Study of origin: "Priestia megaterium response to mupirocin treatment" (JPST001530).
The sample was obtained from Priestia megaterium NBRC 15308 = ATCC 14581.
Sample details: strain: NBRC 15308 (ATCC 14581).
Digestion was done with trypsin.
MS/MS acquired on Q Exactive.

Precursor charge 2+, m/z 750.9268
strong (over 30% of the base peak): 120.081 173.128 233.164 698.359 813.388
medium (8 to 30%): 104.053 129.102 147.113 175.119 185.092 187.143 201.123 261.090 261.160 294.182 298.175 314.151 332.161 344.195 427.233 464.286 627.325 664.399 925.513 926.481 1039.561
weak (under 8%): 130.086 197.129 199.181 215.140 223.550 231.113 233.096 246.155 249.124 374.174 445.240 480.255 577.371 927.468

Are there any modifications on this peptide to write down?
No, nothing to report.

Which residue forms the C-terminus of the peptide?
Lysine (K).

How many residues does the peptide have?
13 amino acid residues.

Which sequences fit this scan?
IFTTIFNSLGLFK (near certain)

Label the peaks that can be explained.
immonium F 120.08 | y1-H2O 129.10 | y1-NH3 130.09 | y1 147.11 | TI-CO internal 187.14 | TI-H2O internal 197.13 | TI internal 215.14 | FT-H2O internal 231.11 | a2 233.16 | FT internal 249.12 | b2 261.16 | y2 294.18 | b3-H2O 344.20 | b4-H2O 445.24 | y4 464.29 | y5 577.37 | y6 664.40 | y8 925.51
Further peaks fit a co-eluting peptide: TVMELIDAFAYAR, charge 2, m/z 750.38; its peaks: y1 175.12 | b2 201.12 | y2 246.16 | b3 332.16 | y4 480.26 | y5 627.33 | y6 698.36 | y7 813.39 | y9 1039.56